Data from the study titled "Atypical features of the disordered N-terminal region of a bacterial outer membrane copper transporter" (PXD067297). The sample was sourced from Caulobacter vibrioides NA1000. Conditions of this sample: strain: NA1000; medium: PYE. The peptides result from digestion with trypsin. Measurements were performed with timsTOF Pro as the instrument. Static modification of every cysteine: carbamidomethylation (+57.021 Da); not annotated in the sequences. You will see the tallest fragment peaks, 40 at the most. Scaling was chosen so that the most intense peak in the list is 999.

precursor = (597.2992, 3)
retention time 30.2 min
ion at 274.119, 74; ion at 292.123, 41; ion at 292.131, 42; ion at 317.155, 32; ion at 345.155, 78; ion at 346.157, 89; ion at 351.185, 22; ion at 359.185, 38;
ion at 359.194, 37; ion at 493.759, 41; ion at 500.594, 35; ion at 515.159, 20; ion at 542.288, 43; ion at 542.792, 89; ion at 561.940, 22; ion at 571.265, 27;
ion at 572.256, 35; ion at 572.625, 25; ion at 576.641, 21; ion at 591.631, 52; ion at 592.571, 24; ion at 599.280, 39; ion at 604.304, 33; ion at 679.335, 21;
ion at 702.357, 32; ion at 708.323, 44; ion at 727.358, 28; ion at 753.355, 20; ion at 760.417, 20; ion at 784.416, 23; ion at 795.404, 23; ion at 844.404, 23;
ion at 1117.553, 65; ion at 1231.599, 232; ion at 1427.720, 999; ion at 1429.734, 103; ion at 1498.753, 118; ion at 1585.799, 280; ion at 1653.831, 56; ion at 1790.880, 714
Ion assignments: 351.185 (y6^2), 1117.553 (y10), 1231.599 (y11), 1427.720 (y13), 1498.753 (y14), 1585.799 (y15), 292.131 (b3), 274.119 (b3-H2O), 345.155 (b4-H2O), 591.631 (p-NH3^3)
Peptide: GFSAPVNLSTDARPSDR
Est. probability: 90%
Modifications: none
Molecular formula: C75H120N24O27
Theoretical neutral mass: 1788.8755 Da
Error: +0.2 ppm
Share of listed intensity explained: 52%
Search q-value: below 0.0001
Source protein: Aminopeptidase N (pepN, P37893)
Position in protein: 530-546
Neutral mass: 1788.876 Da
Order not fixed by the main ion series: G1-F2, P5-V6, L8-D11, A12-R17